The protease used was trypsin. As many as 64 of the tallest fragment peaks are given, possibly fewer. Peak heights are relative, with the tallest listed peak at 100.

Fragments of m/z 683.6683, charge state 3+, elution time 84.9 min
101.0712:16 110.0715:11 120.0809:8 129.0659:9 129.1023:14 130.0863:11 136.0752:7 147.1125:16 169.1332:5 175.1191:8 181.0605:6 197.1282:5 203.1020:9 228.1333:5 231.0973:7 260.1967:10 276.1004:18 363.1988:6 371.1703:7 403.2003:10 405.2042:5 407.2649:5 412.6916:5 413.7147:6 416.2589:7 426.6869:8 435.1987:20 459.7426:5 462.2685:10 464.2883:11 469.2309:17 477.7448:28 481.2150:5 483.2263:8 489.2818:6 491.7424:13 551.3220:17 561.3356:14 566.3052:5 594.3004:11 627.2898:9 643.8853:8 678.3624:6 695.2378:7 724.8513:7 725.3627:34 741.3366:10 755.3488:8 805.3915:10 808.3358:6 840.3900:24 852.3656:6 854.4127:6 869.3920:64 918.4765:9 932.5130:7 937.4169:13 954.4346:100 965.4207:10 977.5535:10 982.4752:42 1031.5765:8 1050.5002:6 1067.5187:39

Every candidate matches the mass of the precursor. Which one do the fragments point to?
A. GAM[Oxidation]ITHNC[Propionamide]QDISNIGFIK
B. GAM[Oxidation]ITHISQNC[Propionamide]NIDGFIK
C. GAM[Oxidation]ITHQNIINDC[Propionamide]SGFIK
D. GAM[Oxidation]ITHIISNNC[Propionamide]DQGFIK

Which one? C, GAM[Oxidation]ITHQNIINDC[Propionamide]SGFIK. Number of matched b and y ions: 9 for A, 7 for B, 17 for C and 7 for D.

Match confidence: 90%
What each peak is: 101.0712 [a2] | 110.0715 [imm(H)] | 120.0809 [imm(F)] | 129.0659 [b2] | 129.1023 [y1-H2O] | 130.0863 [y1-NH3] | 147.1125 [y1] | 228.1333 [int NI] | 260.1967 [y2] | 276.1004 [b3] | 371.1703 [b4-H2O] | 407.2649 [y3] | 426.6869 [b8-NH3 2+] | 435.1987 [b8 2+] | 464.2883 [y4] | 481.2150 [int THQN] | 483.2263 [b9-NH3 2+] | 491.7424 [b9 2+] | 551.3220 [y5] | 627.2898 [b6] | 725.3627 [y6] | 755.3488 [b7] | 805.3915 [b8-CH4SO] | 840.3900 [y7] | 852.3656 [b8-NH3] | 869.3920 [b8] | 918.4765 [b9-CH4SO] | 954.4346 [y8] | 982.4752 [b9] | 1050.5002 [y9-NH3] | 1067.5187 [y9]